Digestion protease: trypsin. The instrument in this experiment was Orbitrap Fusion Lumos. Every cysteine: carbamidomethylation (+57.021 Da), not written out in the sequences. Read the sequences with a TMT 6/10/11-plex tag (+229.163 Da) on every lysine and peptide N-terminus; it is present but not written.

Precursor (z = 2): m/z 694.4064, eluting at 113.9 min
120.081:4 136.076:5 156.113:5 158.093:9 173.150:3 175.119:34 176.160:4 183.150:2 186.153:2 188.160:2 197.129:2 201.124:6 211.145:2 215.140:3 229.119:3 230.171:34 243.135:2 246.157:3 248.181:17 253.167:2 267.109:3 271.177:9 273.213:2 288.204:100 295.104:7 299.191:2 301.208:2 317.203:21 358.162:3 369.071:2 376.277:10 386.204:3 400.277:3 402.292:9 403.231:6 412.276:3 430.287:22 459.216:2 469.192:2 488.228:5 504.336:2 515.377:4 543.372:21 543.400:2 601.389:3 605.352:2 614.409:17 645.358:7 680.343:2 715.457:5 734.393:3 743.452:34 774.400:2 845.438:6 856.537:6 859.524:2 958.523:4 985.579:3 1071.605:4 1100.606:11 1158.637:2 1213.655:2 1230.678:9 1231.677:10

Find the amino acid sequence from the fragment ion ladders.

The precursor, m/z 694.4064 with charge state 2+, has neutral mass 1386.798 Da.

Reading the y ions from the C-terminus, with water plus a proton (19.018) as the start:
y1 175.119: +156.101 = R
y2 288.204: +113.085 = L/I
y3 403.231: +115.027 = D
y5 645.358: +242.127 = a gap that fits E + L/I (order open)
y6 774.400: +129.042 = E
y7 845.438: +71.038 = A
y8 958.523: +113.085 = L/I
y9 1071.605: +113.082 = L/I
The last y ion falls 316.20 short of MH+, which corresponds to S with the terminal +229.16

Reading the b ions from the N-terminus, with a proton (1.007) as the start:
b1 317.203: +316.196 = S with the terminal +229.16
b2 430.287: +113.084 = L/I
b3 543.372: +113.085 = L/I
b4 614.409: +71.037 = A
b5 743.452: +129.043 = E
b6 856.537: +113.085 = L/I
b7 985.579: +129.042 = E
b8 1100.606: +115.027 = D
Gap between the last b ion and the whole peptide (MH+, less water): 269.19 = a gap that fits L/I + R (order open)

The spectrum matches SLLAEIEDLR, whose calculated mass is 1386.792 Da. The masses do not tell L from I, so that choice is not read from the ladders.

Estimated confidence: 99%
Ion assignments:
158.093	y(1)-NH3
175.119	y(1)
201.124	int(DL-CO)
215.140	int(EI-CO)
229.119	int(DL)
230.171	tag ion
243.135	int(EI)
271.177	y(2)-NH3
288.204	y(2)
317.203	b(1)
358.162	int(IED)
386.204	y(3)-NH3
402.292	a(2)
403.231	y(3)
412.276	b(2)-H2O
430.287	b(2)
515.377	a(3)
543.372	b(3)
614.409	b(4)
645.358	y(5)
715.457	a(5)
743.452	b(5)
774.400	y(6)
845.438	y(7)
856.537	b(6)
958.523	y(8)
985.579	b(7)
1071.605	y(9)
1100.606	b(8)